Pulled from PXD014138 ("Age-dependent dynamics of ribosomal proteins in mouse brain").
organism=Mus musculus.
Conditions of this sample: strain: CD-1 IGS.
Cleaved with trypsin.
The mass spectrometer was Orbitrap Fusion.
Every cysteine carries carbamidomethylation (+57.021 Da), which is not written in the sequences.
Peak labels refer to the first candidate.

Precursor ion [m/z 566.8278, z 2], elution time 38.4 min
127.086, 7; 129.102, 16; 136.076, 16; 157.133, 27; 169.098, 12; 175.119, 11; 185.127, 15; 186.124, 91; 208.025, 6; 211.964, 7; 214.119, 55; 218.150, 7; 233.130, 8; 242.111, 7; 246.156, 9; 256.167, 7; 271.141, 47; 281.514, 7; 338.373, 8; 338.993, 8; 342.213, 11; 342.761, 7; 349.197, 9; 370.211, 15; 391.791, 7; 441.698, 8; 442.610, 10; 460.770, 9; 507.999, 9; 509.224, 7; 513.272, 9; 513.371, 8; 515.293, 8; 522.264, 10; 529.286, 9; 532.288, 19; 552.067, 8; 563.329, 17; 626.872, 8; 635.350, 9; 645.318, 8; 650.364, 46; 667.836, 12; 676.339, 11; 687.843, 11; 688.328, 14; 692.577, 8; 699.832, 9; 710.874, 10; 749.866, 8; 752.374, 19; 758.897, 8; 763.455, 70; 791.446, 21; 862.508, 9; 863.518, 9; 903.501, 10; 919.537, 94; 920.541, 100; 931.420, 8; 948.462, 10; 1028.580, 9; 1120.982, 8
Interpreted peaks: y4 563.329, y5 650.364, y6 763.455, y7 862.508, y8 919.537, b2 214.119, b3 271.141, b4 370.211, y1-H2O 129.102, a2 186.124, a4 342.213, int. VGV 256.167, immonium Y 136.076, y7 M+1 863.518, y8 M+1 920.541
Top hit: NVGVISPYRK [0.99]
Modifications: none
Elemental formula: C51H85N15O14
Theoretical neutral mass: 1131.6400 Da
Mass error: +0.9 ppm
Bonds covered: 5 of 9
From protein: Putative helicase MOV-10 (Mov10, P23249)
Observed mass: 1131.641 Da
Order not fixed by the main ion series: N1-V2, P7-K10